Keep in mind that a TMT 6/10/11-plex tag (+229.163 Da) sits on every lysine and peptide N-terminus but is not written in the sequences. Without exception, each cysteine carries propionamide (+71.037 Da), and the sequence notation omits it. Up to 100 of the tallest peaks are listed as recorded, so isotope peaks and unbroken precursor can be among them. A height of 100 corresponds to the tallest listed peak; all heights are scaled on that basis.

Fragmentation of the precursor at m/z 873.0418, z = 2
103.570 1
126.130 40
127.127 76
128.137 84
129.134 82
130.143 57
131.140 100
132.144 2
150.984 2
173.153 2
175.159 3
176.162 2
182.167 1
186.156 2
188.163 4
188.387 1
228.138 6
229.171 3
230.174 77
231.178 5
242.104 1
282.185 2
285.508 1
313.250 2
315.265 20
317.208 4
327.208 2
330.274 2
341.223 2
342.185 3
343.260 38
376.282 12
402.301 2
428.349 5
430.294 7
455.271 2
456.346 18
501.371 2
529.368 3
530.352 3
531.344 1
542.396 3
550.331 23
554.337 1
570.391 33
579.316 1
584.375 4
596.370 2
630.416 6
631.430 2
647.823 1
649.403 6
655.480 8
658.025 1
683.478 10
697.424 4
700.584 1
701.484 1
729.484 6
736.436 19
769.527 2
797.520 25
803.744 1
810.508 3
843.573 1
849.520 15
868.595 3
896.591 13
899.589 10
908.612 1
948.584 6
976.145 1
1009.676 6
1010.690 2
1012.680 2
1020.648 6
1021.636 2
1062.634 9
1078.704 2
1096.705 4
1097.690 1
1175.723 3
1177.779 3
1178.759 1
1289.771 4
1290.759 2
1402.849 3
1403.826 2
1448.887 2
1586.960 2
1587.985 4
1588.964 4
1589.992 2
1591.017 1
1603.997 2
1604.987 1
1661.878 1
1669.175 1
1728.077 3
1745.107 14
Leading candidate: LININVLSVCK, probability 0.99
Modifications: only the fixed ones; Error: +0.2 ppm; Intensity explained: 86%; Bonds covered: 10 of 10; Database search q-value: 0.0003; Organism: Mus musculus; Measured neutral mass: 1744.069 Da
Annotated peaks: tag reporter 126.13 | tag reporter 127.13 | tag reporter 128.14 | tag reporter 129.13 | tag reporter 130.14 | tag reporter 131.14 | tag reporter isotope 132.14 | internal-IN 228.14 | tag ion 230.17 | tag ion isotope 231.18 | a(1)+ 315.27 | internal-INV 327.21 | internal-INI 341.22 | internal-NIN 342.19 | b(1)+ 343.26 | y(1)+ 376.28 | a(2)+ 428.35 | internal-ININ 455.27 | b(2)+ 456.35 | a(3)+ 542.40 | y(2)+ 550.33 | b(3)+ 570.39 | y(3)+ 649.40 | a(4)+ 655.48 | b(4)+ 683.48 | y(4)+ 736.44 | a(5)+ 769.53 | b(5)+ 797.52 | y(5)+ 849.52 | a(6)+ 868.60 | b(6)+ 896.59 | y(6)+ 948.58 | b(7)+ 1009.68 | y(7)+ 1062.63 | b(8)-H2O+ 1078.70 | b(8)+ 1096.71 | y(8)+ 1175.72 | b(9)-H2O+ 1177.78 | b(9)-NH3+ 1178.76 | y(9)+ 1289.77 | y(10)+ 1402.85 | parent+ 1745.11

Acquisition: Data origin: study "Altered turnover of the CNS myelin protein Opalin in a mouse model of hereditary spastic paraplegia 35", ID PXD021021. The biological source of the sample is Mus musculus. Sample details: material: brain myelin; mixed conditions: wild type and FA2H knockout at 6, 13 and 17 months. Peptides were produced with trypsin as the protease. Note that the instrument was LTQ Orbitrap Velos. These are deconvoluted peaks, so an ion of higher charge, the precursor included, can appear at its 1+ m/z.